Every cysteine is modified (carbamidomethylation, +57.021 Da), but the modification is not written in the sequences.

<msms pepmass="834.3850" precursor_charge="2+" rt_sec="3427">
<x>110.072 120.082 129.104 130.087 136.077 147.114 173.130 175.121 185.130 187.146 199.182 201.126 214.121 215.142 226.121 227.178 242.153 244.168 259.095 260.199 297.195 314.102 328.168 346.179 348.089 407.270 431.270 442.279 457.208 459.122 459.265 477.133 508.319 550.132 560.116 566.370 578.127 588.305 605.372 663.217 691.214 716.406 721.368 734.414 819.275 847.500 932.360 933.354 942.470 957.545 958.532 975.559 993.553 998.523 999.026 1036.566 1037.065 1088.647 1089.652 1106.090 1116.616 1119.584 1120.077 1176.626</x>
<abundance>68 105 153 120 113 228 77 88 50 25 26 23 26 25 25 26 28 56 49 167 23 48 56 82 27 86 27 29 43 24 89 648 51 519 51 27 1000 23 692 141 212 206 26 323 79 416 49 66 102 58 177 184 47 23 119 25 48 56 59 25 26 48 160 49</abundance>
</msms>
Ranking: {"CEECIQLEPTFIK selected as M+1": 0.90}
Source protein: Stress-induced-phosphoprotein 1 (STIP1, P31948) | Taxon: Homo sapiens | Measured neutral mass: 1666.755 Da (M+1 peak)
Identified fragments: 120.08 is imm. F; 129.10 is y1-H2O; 130.09 is y1-NH3; 147.11 is y1; 260.20 is y2; 328.17 is internal PTF-H2O; 346.18 is internal PTF; 407.27 is y3; 459.27 is internal PTFI; 508.32 is y4; 605.37 is y5; 716.41 is y6-H2O; 734.41 is y6; 847.50 is y7; 957.55 is y8-H2O; 958.53 is y8-NH3; 975.56 is y8; 1088.65 is y9; 1089.65 is y9 isotope

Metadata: Organism of origin: Homo sapiens. Precursors were fragmented using HCD.